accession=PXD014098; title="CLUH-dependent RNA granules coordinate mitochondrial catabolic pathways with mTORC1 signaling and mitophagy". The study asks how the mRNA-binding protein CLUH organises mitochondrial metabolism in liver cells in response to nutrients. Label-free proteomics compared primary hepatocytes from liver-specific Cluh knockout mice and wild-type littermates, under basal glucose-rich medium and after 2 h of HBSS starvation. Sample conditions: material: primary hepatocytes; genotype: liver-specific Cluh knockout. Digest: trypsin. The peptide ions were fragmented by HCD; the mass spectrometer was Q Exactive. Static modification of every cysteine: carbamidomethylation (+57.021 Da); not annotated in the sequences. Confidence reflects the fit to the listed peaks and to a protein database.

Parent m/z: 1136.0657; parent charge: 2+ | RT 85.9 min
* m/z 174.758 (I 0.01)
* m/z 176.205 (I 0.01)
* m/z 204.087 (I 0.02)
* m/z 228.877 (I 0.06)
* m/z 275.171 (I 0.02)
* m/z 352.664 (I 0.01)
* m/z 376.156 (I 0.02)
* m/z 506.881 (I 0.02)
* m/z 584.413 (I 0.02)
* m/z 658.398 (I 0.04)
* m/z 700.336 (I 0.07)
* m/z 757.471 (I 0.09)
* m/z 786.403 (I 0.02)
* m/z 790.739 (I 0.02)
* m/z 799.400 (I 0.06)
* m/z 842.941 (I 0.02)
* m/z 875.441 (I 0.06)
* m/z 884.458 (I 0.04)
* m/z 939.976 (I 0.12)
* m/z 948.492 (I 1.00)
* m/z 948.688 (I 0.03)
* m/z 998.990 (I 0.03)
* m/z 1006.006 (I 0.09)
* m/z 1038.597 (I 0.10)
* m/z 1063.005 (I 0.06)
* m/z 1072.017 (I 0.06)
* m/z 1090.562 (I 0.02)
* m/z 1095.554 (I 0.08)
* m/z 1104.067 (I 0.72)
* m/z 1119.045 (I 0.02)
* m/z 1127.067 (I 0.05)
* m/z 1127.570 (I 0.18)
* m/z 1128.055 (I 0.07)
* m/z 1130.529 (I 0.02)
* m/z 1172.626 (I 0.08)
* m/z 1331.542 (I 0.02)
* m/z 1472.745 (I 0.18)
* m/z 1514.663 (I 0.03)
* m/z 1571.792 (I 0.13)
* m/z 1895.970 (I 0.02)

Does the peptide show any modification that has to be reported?
Yes - oxidation on M2.

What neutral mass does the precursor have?
Applying (m/z − 1.00728) × 2 yields 2270.117 Da.

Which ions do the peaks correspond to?
275.171: y2+; 658.398: y6+; 757.471: y7+; 1172.626: y10+; 1472.745: y13+; 1571.792: y14+; 786.403: y14++; 842.941: y15++; 1895.970: y17+; 948.492: y17++; 1006.006: y18++; 376.156: b3+; 700.336: b6+; 799.400: b7+; 1514.663: b13+; 998.990: b18++; 1063.005: b19++; 939.976: y17-NH3++; 1104.067: p-CH4SO++; 1127.067: p-H2O++; 1127.570: p-NH3++

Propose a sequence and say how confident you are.
IM(ox)DPNIVGNEHYDVARGVQK
P(correct): 99%

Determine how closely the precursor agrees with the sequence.
Compared with the calculated m/z (1136.0630), the error amounts to +2.4 ppm.